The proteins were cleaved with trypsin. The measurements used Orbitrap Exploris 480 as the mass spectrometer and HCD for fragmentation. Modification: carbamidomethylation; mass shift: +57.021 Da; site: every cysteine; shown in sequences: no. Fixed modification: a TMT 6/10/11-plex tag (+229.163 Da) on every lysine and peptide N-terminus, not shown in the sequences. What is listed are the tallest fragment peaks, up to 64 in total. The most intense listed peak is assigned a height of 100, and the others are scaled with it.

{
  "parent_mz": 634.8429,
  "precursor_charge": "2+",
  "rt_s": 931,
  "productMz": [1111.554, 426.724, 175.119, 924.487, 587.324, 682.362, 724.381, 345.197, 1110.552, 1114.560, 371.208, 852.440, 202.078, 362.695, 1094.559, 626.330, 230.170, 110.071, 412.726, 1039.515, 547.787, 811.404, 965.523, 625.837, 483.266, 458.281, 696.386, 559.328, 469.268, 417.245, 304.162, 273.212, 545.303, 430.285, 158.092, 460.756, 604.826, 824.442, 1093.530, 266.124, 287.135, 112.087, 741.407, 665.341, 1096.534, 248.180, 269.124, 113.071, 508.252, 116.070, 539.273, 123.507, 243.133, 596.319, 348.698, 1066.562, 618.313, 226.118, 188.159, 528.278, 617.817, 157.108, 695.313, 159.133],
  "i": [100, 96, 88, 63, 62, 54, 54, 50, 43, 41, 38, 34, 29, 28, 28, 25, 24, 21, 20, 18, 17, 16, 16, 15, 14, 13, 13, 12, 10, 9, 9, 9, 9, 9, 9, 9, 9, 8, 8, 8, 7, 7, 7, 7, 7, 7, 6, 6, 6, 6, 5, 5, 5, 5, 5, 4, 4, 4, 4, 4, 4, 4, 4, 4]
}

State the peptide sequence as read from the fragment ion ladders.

With a charge of 2+, the precursor at m/z 634.8429 amounts to 1267.671 Da as a neutral molecule.

y-ion ladder, read starting at the C-terminus, from H2O plus a proton (19.018):
y1 175.119: +156.101 = R
y2 304.162: +129.043 = E
y3 417.245: +113.083 = L/I
y4 545.303: +128.058 = Q
y5 682.362: +137.059 = H
y6 811.404: +129.042 = E
y7 924.487: +113.083 = L/I
MH+ exceeds the last y ion by 344.19, corresponding to D with the terminal +229.16

b series, N-terminal residue first, counted from a proton (1.007):
b1 345.197: +344.190 = D with the terminal +229.16
b2 458.281: +113.084 = L/I
b3 587.324: +129.043 = E
b4 724.381: +137.057 = H
b5 852.440: +128.059 = Q
b6 965.523: +113.083 = L/I
b7 1094.559: +129.036 = E
End of the b ladder to MH+ - H2O: 156.11 = R

The peptide DLEHQIER is the match, with a theoretical mass of 1267.672 Da. Caveat: nothing in these steps tells L from I.

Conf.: highly likely
Runners-up: DLEHQLER [less likely]
Fragment annotation (first sequence): b_5 2+ = 426.724 | y_1 = 175.119 | y_7 = 924.487 | b_3 = 587.324 | y_5 = 682.362 | b_4 = 724.381 | b_1 = 345.197 | b_5 = 852.440 | b_4 2+ = 362.695 | b_7 = 1094.559 | prec-NH3 2+ = 626.330 | whole tag = 230.170 | immonium H = 110.071 | b_7 2+ = 547.787 | y_6 = 811.404 | b_6 = 965.523 | prec-H2O 2+ = 625.837 | b_6 2+ = 483.266 | b_2 = 458.281 | a_4 = 696.386 | a_3 = 559.328 | y_3 = 417.245 | y_2 = 304.162 | y_4 = 545.303 | a_2 = 430.285 | y_1-NH3 = 158.092 | a_5 = 824.442 | int. HQ = 266.124 | y_2-NH3 = 287.135 | immonium R-NH3 = 112.087 | y_5-NH3 = 665.341 | int. LEHQ = 508.252 | b_7-NH3 2+ = 539.273 | int. LE = 243.133 | y_4-NH3 = 528.278 | y_1-H2O = 157.108